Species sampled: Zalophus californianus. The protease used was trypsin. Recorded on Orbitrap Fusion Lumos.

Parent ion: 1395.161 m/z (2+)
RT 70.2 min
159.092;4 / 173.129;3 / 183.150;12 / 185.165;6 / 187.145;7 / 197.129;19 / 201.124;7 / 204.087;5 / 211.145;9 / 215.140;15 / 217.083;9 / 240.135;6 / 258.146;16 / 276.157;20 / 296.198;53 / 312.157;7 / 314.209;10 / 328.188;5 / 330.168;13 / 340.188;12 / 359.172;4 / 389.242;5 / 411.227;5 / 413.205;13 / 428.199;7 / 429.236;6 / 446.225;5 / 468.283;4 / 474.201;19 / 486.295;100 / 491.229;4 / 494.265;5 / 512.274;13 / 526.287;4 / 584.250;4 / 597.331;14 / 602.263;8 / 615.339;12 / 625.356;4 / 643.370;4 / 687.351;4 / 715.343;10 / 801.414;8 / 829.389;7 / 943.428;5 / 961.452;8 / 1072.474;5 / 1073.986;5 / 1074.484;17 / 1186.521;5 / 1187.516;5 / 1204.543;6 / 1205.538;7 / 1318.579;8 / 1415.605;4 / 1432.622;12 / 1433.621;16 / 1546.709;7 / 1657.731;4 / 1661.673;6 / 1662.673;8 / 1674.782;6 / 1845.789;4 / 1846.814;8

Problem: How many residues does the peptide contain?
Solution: Residue count: 24.

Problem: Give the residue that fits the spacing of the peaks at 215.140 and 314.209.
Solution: It works out to 99.069, which fits valine (V) (residue mass 99.068).

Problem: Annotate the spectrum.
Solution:
276.16	y2 +EK
389.24	y3 +I
486.30	y4 +P
615.34	y5 +E
801.41	y6 +W
961.45	y7 +C(cam)
1204.54	y9 +EN
1318.58	y10 +N
1432.62	y11 +N
1073.99	y18²⁺
215.14	b2 +LT
314.21	b3 +V
643.37	b6 +IDT
258.15	y2-H2O
468.28	y4-H2O
597.33	y5-H2O
1186.52	y9-H2O
1187.52	y9-NH3
1415.61	y11-NH3
197.13	b2-H2O
296.20	b3-H2O
625.36	b6-H2O
187.15	a2
173.13	internal TV-CO
183.15	internal PI-CO
201.12	internal TV
211.15	internal PI
217.08	internal DT
312.16	internal IDT-H2O
328.19	internal VID
330.17	internal IDT
340.19	internal EPI
359.17	internal PGFG
429.24	internal TVID
474.20	internal PGFGD
602.26	internal PGFGDQ
159.09	Imm-W
1205.54	y9+i
1433.62	y11+i

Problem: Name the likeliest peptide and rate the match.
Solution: LTVIDTPGFGDQINNENC(cam)WEPIEK
Certainty: 99%

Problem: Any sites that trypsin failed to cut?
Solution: None present.